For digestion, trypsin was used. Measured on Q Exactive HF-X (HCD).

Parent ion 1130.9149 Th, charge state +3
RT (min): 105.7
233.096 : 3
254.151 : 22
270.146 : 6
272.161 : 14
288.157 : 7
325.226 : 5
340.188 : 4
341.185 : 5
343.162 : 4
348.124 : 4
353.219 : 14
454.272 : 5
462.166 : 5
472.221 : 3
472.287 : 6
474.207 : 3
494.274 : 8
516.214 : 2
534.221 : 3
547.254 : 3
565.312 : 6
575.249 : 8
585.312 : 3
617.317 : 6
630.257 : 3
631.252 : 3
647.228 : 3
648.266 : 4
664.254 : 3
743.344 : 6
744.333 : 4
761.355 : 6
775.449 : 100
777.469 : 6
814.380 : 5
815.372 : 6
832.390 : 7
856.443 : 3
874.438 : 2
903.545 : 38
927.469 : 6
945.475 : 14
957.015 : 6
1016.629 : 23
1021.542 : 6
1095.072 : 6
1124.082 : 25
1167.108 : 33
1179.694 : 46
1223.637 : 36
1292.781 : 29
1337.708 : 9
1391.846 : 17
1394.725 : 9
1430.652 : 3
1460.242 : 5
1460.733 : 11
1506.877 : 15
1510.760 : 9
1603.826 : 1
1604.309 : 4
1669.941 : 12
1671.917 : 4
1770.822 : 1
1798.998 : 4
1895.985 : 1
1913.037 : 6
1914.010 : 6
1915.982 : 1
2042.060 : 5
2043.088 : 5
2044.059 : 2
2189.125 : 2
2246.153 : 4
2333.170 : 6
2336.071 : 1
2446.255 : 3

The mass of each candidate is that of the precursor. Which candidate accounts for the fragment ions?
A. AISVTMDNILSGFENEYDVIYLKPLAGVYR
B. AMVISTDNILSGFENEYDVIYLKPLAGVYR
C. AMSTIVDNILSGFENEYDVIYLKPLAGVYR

AISVTMDNILSGFENEYDVIYLKPLAGVYR, labeled A.

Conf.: 99%
Marked peaks:
| m/z | ion |
|---|---|
| 775.449 | y7 |
| 1179.694 | y10 |
| 903.545 | y8 |
| 1223.637 | y21^2 |
| 1167.108 | y20^2 |
| 1292.781 | y11 |
| 1016.629 | y9 |
| 254.151 | b3-18 |
| 1391.846 | y12 |
| 1506.877 | y13 |
| 945.475 | b9 |
| 272.161 | b3 |
| 353.219 | b4-18 |
| 1669.941 | y14 |
| 1460.733 | b14-18 |
| 1510.760 | y26^2 |
| 1394.725 | y24^2 |
| 494.274 | y4 |
| 288.157 | internal SVT |
| 832.390 | b8 |
| 565.312 | y5 |
| 815.372 | b8-17 |
| 270.146 | internal SVT-18 |
| 1913.037 | y16 |
| 2333.170 | y20 |
| 1021.542 | y17^2 |
| 927.469 | b9-18 |
| 957.015 | y16^2 |
| 1095.072 | y18^2 |
| 814.380 | b8-18 |
| 454.272 | b5-18 |
| 1460.242 | y25^2 |
| 2042.060 | y17 |
| 462.166 | internal TMDN |
| 1798.998 | y15 |
| 2246.153 | y19 |
| 348.124 | internal TMD |
| 343.162 | internal DNI |
| 474.207 | internal MDNI |
| 585.312 | b6-18 |
| 233.096 | internal TM |
| 2446.255 | y21 |
| 2189.125 | y18 |
| 1603.826 | y28^2 |
| 1895.985 | y16-17 |